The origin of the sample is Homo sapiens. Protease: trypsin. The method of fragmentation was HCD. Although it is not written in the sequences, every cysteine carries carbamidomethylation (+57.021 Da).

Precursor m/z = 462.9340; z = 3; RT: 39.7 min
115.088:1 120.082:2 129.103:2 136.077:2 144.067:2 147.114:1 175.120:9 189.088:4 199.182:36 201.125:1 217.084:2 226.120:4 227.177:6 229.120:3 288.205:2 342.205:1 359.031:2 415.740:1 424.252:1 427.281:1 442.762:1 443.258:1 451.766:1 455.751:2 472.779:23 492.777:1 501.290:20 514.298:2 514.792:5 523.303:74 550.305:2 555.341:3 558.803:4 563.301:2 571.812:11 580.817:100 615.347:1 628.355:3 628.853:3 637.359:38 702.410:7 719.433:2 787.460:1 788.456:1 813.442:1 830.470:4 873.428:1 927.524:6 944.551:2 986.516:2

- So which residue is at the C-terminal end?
  Residue: arginine (R).

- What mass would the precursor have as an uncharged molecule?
  Applying (m/z − 1.00728) × 3 yields 1385.780 Da.

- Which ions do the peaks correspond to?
  120.082	imm(F)
175.120	y1
189.088	int DT-CO
199.182	a2
201.125	int ID-CO
217.084	int DT
226.120	int PQ
227.177	b2
229.120	int ID
288.205	y2
342.205	b3
415.740	y6-NH3++
424.252	y6++
427.281	y3-NH3
443.258	b4
472.779	y7++
514.298	y8-H2O++
514.792	y8-NH3++
523.303	y8++
550.305	b9++
555.341	y4-NH3
571.812	y9-H2O++
580.817	y9++
628.355	y10-H2O++
628.853	y10-H2O++ isotope
637.359	y10++
702.410	y5-NH3
719.433	y5
830.470	y6-NH3
927.524	y7-NH3
944.551	y7

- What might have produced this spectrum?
  IIDTPQFQRLR
Confidence in the match: 0.99

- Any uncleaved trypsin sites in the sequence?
  Missed after R9; count 1.

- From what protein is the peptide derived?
  Deoxynucleoside triphosphate triphosphohydrolase SAMHD1 (SAMHD1, Q9Y3Z3), residues 135 to 145.

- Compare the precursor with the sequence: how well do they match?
  m/z calculated: 462.9333. Resulting error: +1.6 ppm.

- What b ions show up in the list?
  b2, b3, b4 and b9.